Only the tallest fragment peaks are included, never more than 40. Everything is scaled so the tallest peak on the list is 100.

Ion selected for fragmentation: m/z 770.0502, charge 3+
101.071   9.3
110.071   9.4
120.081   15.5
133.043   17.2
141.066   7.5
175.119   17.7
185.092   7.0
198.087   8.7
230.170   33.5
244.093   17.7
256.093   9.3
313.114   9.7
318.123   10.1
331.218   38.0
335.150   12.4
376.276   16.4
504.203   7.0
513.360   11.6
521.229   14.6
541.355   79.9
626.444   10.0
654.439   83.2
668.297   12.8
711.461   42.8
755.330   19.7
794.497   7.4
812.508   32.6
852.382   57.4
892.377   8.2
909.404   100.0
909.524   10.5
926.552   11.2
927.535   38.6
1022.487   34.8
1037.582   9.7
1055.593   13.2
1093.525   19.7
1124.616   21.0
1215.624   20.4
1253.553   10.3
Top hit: [TMT6plex]-TPLLGTDQC[Carbamidomethyl]ALGPSFWC[Carbamidomethyl]R
Confidence in the match: 99%
PTMs: a TMT 6/10/11-plex tag on the N-terminus, carbamidomethylation on C9 and carbamidomethylation on C17
Chemical formula: C99[13C]4H159N26[15N]O29S2
Monoisotopic mass: 2307.1343 Da
Precursor mass error: -2.4 ppm
Intensity explained: 90%
Backbone bonds with an ion: 16 of 17
Protein: Proactivator polypeptide-like 1 (PSAPL1, Q6NUJ1)
Neutral mass: 2307.129 Da
Stretches of unproven order: P2-L3
Explained peaks: 101.071 Q immonium | 120.081 F immonium | 133.043 C(cam) immonium | 175.119 y1 | 185.092 internal PS | 230.170 tag ion | 244.093 internal DQ | 318.123 y2-NH3 | 331.218 b1 | 335.150 y2 | 504.203 y3-NH3 | 513.360 a3 | 521.229 y3 | 541.355 b3 | 626.444 a4 | 654.439 b4 | 668.297 y4 | 711.461 b5 | 755.330 y5 | 794.497 b6-H2O | 812.508 b6 | 852.382 y6 | 892.377 y7-NH3 | 909.404 y7 | 909.524 b7-H2O | 927.535 b7 | 1022.487 y8 | 1037.582 b8-H2O | 1055.593 b8 | 1093.525 y9 | 1215.624 b9 | 1253.553 y10

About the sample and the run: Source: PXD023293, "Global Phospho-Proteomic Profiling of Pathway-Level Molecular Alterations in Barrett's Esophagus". The sample was taken from Homo sapiens. Sample conditions: material: esophageal biopsy; multiplexed: Barrett's esophagus, paired adjacent normal and non-Barrett's control biopsies. Cleavage enzyme: trypsin. Spectra were acquired on Q Exactive HF-X. The software merged each recognised isotope cluster into one peak at charge 1.